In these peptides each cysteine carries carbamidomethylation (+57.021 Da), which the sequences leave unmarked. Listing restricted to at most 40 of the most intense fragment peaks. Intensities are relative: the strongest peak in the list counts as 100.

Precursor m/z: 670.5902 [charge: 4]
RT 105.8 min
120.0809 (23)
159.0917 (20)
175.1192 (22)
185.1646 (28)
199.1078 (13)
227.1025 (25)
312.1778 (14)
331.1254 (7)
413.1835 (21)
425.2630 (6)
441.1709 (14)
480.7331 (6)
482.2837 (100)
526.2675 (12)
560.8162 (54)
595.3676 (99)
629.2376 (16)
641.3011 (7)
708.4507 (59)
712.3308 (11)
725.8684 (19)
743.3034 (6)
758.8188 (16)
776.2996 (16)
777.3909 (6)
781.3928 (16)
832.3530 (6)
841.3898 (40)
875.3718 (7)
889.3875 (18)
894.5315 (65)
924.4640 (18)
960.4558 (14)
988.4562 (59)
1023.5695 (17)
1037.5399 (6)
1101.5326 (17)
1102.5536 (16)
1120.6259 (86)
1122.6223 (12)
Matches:
- LVGSHM[Oxidation]AEFLQTGGDPEWLLGLHR (95%)
Precursor error: +1.6 ppm
Matched intensity: 84%
Backbone bonds with an ion: 14 of 23
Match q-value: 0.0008
Source protein: Sestrin-2 (SESN2, P58004)
Protein positions: 128-151
Measured neutral mass: 2678.332 Da
Cleavage: one end was not made by the enzyme
Peak identities:
mz,ion
482.2837,y4
595.3676,y5
1120.6259,y9
894.5315,y7
988.4562,b9
708.4507,y6
560.8162,y9++
841.3898,b8
185.1646,a2
227.1025,int. PE
120.0809,immonium F
175.1192,y1
413.1835,int. PEW
159.0917,immonium W
725.8684,y13++
1101.5326,b10
1023.5695,y8
781.3928,y14-NH3++
960.4558,a9
312.1778,y2
199.1078,int. PE-CO
526.2675,int. PEWL
641.3011,b6
331.1254,int. TGGD
1037.5399,b10-CH4SO
777.3909,b8-CH4SO
425.2630,y3

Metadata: The sample originates from Homo sapiens. Recorded for this sample: strain: HepG2; material: cell lysate; extract: anti-Flag pull-down; time: 24 h after adenovirus. Enzyme: trypsin. Mass spectrometer Orbitrap Fusion, fragmentation HCD.